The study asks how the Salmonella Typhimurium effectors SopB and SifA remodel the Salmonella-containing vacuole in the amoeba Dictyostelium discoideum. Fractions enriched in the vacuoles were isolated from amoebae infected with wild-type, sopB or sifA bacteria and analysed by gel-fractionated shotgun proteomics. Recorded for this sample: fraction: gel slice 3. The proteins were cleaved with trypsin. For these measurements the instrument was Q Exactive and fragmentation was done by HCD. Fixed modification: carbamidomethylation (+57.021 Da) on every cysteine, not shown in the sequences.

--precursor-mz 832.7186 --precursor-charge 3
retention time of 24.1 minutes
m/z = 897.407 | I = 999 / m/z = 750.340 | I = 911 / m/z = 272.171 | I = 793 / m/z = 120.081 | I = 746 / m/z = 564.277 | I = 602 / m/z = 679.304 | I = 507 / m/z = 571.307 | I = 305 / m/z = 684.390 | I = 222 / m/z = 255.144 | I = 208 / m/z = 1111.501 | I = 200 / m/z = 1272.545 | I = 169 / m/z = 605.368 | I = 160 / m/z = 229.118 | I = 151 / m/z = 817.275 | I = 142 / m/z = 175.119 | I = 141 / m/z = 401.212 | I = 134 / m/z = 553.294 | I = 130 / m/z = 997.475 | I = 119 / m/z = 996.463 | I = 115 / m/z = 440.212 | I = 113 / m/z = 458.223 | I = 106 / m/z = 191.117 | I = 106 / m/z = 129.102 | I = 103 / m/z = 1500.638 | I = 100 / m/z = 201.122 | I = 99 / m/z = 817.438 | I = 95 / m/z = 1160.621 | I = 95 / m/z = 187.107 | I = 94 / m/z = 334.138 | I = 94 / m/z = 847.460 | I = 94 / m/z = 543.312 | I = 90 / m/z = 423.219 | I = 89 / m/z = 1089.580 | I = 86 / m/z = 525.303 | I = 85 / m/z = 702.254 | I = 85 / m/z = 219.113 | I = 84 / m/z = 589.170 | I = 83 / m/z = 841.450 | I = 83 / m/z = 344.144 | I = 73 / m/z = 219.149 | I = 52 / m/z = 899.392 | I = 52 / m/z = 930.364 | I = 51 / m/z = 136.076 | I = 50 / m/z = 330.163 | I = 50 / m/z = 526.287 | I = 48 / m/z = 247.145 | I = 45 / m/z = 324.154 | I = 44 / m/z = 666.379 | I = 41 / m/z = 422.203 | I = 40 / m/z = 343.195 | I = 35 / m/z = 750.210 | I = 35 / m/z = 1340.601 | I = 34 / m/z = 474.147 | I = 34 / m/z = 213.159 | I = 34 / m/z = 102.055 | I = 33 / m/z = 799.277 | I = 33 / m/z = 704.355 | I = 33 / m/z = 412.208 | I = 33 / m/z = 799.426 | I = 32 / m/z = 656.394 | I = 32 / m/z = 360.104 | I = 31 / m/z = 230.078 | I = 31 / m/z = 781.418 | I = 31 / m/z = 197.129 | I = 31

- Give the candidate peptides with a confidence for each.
  AGITDLINDDEDLDVFADYEPR - 99%

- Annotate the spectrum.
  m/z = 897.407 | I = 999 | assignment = y7+ / m/z = 750.340 | I = 911 | assignment = y6+ / m/z = 272.171 | I = 793 | assignment = y2+ / m/z = 120.081 | I = 746 | assignment = F immonium / m/z = 564.277 | I = 602 | assignment = y4+ / m/z = 679.304 | I = 507 | assignment = y5+ / m/z = 571.307 | I = 305 | assignment = b6+ / m/z = 684.390 | I = 222 | assignment = b7+ / m/z = 255.144 | I = 208 | assignment = y2-NH3+ / m/z = 1111.501 | I = 200 | assignment = y9+ / m/z = 1272.545 | I = 169 | assignment = b12+ / m/z = 605.368 | I = 160 | assignment = unknown / m/z = 229.118 | I = 151 | assignment = int DL / m/z = 817.275 | I = 142 | assignment = unknown / m/z = 175.119 | I = 141 | assignment = y1+ / m/z = 401.212 | I = 134 | assignment = y3+ / m/z = 553.294 | I = 130 | assignment = b6-H2O+ / m/z = 997.475 | I = 119 | assignment = unknown / m/z = 996.463 | I = 115 | assignment = unknown / m/z = 440.212 | I = 113 | assignment = b5-H2O+ / m/z = 458.223 | I = 106 | assignment = b5+ / m/z = 191.117 | I = 106 | assignment = int FA-CO / m/z = 129.102 | I = 103 | assignment = unknown / m/z = 1500.638 | I = 100 | assignment = unknown / m/z = 201.122 | I = 99 | assignment = int DL-CO / m/z = 817.438 | I = 95 | assignment = unknown / m/z = 1160.621 | I = 95 | assignment = unknown / m/z = 187.107 | I = 94 | assignment = unknown / m/z = 334.138 | I = 94 | assignment = int FAD / m/z = 847.460 | I = 94 | assignment = unknown / m/z = 543.312 | I = 90 | assignment = a6+ / m/z = 423.219 | I = 89 | assignment = unknown / m/z = 1089.580 | I = 86 | assignment = unknown / m/z = 525.303 | I = 85 | assignment = unknown / m/z = 702.254 | I = 85 | assignment = unknown / m/z = 219.113 | I = 84 | assignment = int FA / m/z = 589.170 | I = 83 | assignment = unknown / m/z = 841.450 | I = 83 | assignment = unknown / m/z = 344.144 | I = 73 | assignment = int DLD / m/z = 219.149 | I = 52 | assignment = int VF-CO / m/z = 899.392 | I = 52 | assignment = unknown / m/z = 930.364 | I = 51 | assignment = unknown / m/z = 136.076 | I = 50 | assignment = Y immonium / m/z = 330.163 | I = 50 | assignment = int ITD / m/z = 526.287 | I = 48 | assignment = unknown / m/z = 247.145 | I = 45 | assignment = int VF / m/z = 324.154 | I = 44 | assignment = unknown / m/z = 666.379 | I = 41 | assignment = b7-H2O+ / m/z = 422.203 | I = 40 | assignment = unknown / m/z = 343.195 | I = 35 | assignment = b4+ / m/z = 750.210 | I = 35 | assignment = unknown / m/z = 1340.601 | I = 34 | assignment = unknown / m/z = 474.147 | I = 34 | assignment = int NDDE / m/z = 213.159 | I = 34 | assignment = unknown / m/z = 102.055 | I = 33 | assignment = E immonium / m/z = 799.277 | I = 33 | assignment = unknown / m/z = 704.355 | I = 33 | assignment = unknown / m/z = 412.208 | I = 33 | assignment = unknown / m/z = 799.426 | I = 32 | assignment = unknown / m/z = 656.394 | I = 32 | assignment = a7+ / m/z = 360.104 | I = 31 | assignment = int DDE / m/z = 230.078 | I = 31 | assignment = int ND / m/z = 781.418 | I = 31 | assignment = unknown / m/z = 197.129 | I = 31 | assignment = unknown

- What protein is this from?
  Lysosome membrane protein 2-B (lmpB, Q9BKJ9, Dictyostelium discoideum), residues 635 to 656.